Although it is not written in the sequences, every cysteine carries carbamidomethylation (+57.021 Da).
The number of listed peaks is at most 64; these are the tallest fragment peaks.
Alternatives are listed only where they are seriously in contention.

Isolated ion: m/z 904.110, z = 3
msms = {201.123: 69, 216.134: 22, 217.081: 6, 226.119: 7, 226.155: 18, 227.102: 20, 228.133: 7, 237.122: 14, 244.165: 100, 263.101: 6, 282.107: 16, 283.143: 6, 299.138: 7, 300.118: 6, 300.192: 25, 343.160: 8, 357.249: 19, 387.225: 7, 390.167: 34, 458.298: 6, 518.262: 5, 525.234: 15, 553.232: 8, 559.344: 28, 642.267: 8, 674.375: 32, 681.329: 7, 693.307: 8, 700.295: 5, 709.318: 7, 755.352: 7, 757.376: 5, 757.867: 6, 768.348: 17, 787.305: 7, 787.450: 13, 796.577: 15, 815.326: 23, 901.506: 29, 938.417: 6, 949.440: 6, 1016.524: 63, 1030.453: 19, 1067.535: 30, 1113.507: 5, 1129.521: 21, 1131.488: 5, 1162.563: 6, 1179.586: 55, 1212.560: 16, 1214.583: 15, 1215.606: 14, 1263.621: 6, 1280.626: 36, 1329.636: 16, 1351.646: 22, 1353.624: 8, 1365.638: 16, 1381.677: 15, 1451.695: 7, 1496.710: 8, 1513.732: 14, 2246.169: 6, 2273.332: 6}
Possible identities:
1. SLVSKPEYYFDTTYDNLDTTLPK	0.99
Modifications: none
Calculated mass: 2709.3061 Da
Explained intensity: 69%
Order taken from the database: S1-L2, K5-Y9, P22-K23
Marked peaks: 201.12 -> b2, 216.13 -> int. SK, 217.08 -> int. DT, 226.16 -> y2-H2O, 227.10 -> int. PE, 228.13 -> int. NL, 244.17 -> y2, 263.10 -> int. FD, 300.19 -> b3, 343.16 -> int. DNL, 357.25 -> y3, 387.23 -> b4, 390.17 -> int. PEY, 458.30 -> y4, 518.26 -> int. KPEY, 553.23 -> int. PEYY, 559.34 -> y5, 674.38 -> y6, 700.30 -> int. PEYYF, 787.45 -> y7, 815.33 -> int. PEYYFD, 901.51 -> y8, 1016.52 -> y9, 1067.54 -> b9, 1162.56 -> y19 2+, 1179.59 -> y10, 1263.62 -> y11-NH3, 1280.63 -> y11, 1329.64 -> b11, 1381.68 -> y12, 1496.71 -> y13, 1513.73 -> b13-H2O

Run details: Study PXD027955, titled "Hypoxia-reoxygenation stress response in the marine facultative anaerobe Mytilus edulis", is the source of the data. The sample was sourced from Mytilus edulis. Sample details: material: digestive gland mitochondria; extract: phosphoprotein enrichment; treatment: hypoxia-reoxygenation (10 min anoxia, 15 min reoxygenation). The protein sample was treated with trypsin for digestion. Instrument = Q Exactive.